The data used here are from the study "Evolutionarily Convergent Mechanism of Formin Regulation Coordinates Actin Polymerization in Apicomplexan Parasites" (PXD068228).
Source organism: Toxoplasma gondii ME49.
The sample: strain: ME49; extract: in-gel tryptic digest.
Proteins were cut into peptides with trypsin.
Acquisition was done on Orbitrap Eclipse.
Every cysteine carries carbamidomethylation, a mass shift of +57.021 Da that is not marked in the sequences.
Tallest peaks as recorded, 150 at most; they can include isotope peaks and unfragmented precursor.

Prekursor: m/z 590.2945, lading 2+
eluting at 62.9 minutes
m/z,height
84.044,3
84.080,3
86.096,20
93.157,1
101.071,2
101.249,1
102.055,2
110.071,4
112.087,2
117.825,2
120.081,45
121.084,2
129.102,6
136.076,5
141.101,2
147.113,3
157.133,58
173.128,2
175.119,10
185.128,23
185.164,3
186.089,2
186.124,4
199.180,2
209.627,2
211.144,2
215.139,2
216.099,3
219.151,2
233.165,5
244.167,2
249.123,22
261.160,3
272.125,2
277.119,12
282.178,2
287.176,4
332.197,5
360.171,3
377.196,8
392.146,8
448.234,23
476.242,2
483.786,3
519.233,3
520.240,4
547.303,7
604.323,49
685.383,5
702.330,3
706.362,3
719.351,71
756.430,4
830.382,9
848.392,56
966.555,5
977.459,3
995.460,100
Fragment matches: 84.044 = immonium E-H2O, 86.096 = immonium L/I, 102.055 = immonium E, 112.087 = immonium R-NH3, 120.081 = immonium F, 121.084 = immonium F isotope, 157.133 = a2, 175.119 = y1, 185.128 = b2, 233.165 = int IF-CO, 249.123 = int FE-CO, 261.160 = int IF, 272.125 = int DGV, 277.119 = int FE, 332.197 = b3, 360.171 = y3-NH3, 377.196 = y3, 392.146 = int FED, 448.234 = y4, 547.303 = y5, 604.323 = y6, 702.330 = y7-NH3, 719.351 = y7, 830.382 = y8-H2O, 848.392 = y8, 977.459 = y9-H2O, 995.460 = y9
Matches:
* AIFEDGVAAMR | 99%
Formula: C51H82N14O16S | Intensity explained: 86% | Cleavages seen: 8 of 10 | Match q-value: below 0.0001 | Organism: Toxoplasma gondii | Residues the ladder does not order: A1-I2, A9-M10